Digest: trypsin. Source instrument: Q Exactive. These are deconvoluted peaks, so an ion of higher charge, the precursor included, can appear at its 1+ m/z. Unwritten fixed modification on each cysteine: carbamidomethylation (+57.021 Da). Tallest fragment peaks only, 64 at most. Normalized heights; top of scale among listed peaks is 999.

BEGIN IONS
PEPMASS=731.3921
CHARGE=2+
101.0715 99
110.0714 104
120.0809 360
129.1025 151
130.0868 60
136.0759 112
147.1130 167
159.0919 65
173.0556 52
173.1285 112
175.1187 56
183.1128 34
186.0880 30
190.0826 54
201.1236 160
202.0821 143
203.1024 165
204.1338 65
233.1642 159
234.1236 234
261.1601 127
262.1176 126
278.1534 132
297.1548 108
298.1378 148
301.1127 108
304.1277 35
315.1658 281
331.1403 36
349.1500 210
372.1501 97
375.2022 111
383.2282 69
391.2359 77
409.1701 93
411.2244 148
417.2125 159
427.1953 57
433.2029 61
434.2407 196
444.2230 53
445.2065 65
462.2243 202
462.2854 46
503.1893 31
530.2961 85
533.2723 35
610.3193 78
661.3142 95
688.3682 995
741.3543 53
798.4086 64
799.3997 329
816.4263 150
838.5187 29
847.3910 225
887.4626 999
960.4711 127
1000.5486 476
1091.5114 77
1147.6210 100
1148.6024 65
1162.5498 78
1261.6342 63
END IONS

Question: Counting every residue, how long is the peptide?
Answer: Number of residues: 13.

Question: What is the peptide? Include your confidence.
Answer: {"LSNFLAQPEALMK": "very high, 99%"}

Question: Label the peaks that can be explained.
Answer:
m/z 101.0715: Imm-Q
m/z 120.0809: Imm-F
m/z 129.1025: y1-H2O
m/z 130.0868: y1-NH3
m/z 147.1130: y1
m/z 173.1285: a2
m/z 183.1128: b2-H2O
m/z 201.1236: b2
m/z 202.0821: internal-SN
m/z 233.1642: internal-FL-CO
m/z 234.1236: internal-NF-CO
m/z 261.1601: internal-FL
m/z 262.1176: internal-NF
m/z 278.1534: y2
m/z 297.1548: b3-H2O
m/z 298.1378: b3-NH3
m/z 315.1658: b3
m/z 331.1403: internal-SNF-H2O
m/z 349.1500: internal-SNF
m/z 375.2022: internal-NFL
m/z 391.2359: y3
m/z 411.2244: internal-PEAL
m/z 444.2230: b4-H2O
m/z 445.2065: b4-NH3
m/z 688.3682: y6
m/z 798.4086: y7-H2O
m/z 799.3997: y7-NH3
m/z 816.4263: y7
m/z 887.4626: y8
m/z 1000.5486: y9
m/z 1147.6210: y10

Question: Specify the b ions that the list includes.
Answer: b2 and b3.

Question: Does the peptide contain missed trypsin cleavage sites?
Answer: Missed sites: 0.

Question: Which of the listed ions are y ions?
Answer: y1, y2, y3, y6, y7, y8, y9 and y10.